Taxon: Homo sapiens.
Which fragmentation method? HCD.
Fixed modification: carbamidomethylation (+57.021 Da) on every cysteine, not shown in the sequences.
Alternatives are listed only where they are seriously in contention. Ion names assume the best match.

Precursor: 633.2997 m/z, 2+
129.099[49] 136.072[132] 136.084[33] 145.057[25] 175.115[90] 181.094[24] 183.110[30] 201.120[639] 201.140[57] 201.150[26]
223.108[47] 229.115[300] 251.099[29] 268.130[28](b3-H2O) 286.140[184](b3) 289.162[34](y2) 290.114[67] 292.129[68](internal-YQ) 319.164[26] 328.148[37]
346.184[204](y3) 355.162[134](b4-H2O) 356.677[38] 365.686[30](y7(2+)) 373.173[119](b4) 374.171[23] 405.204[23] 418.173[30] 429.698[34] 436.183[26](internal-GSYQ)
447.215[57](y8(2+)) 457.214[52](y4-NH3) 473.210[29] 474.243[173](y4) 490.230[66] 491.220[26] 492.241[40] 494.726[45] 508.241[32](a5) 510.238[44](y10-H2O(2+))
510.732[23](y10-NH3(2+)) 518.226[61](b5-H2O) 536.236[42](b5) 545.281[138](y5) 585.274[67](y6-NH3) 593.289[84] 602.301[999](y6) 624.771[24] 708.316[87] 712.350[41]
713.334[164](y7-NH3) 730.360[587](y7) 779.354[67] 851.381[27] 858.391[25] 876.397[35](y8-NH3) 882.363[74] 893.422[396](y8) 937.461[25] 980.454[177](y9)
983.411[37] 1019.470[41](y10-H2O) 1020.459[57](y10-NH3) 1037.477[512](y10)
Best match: DLGSYQGAQGNR, probability 0.99
PTMs: none
Chemical formula: C51H80N18O20
Monoisotopic mass: 1264.5796 Da
Precursor error: +4.1 ppm
Explained intensity: 65%
Precursor neutral mass: 1264.585 Da